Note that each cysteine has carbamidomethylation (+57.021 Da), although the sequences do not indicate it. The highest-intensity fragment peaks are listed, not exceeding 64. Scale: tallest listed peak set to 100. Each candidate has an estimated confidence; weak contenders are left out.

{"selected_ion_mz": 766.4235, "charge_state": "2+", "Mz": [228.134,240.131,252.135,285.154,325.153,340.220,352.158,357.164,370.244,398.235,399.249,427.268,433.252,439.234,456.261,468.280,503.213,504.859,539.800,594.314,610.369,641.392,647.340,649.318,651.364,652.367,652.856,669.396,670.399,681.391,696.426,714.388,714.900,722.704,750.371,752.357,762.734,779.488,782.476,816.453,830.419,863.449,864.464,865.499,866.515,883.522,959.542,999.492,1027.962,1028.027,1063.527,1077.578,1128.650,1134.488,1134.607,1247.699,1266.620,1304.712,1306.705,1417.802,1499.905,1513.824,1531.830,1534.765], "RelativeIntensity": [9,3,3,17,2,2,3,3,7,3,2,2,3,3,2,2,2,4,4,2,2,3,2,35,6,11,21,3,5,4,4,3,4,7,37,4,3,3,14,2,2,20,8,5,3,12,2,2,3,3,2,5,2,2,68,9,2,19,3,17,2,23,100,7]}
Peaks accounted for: y(5) at 649.32 | y(6) +T at 750.37 | y(7) +I at 863.45 | y(8) +K[+86.0368] at 1077.58 | y(9) +G at 1134.61 | y(10) +I at 1247.70 | y(11) +G at 1304.71 | y(11)++ at 652.86 | y(12) +L at 1417.80 | b(2) +NL at 228.13 | b(3) +G at 285.15 | b(4) +I at 398.24 | b(6) +GK[+86.0368] at 669.40 | b(7) +I at 782.48 | b(8) +T at 883.52 | b(6)-NH3 at 652.37 | b(8)-H2O at 865.50 | b(8)-NH3 at 866.52 | a(4) at 370.24 | precursor at 1531.83 | int. PFEE at 503.21
Proposed sequence: NLGIGK[+86.0368]ITPFEEK
Conf.: probable, 90%
Monoisotopic mass: 1530.8294 Da; Explained intensity: 73%; Bonds covered: 8 of 12; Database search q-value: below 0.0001; Protein: Malate dehydrogenase, mitochondrial (Mdh2, P08249); Neutral mass: 1530.832 Da; Stretches of unproven order: P9-K13

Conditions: The sample originates from Mus musculus. Sample conditions: material: kidney. Digestion protease: trypsin. MS/MS acquired on timsTOF Pro. Multiply charged fragments may be listed at their singly charged m/z, since the data were charge-deconvoluted.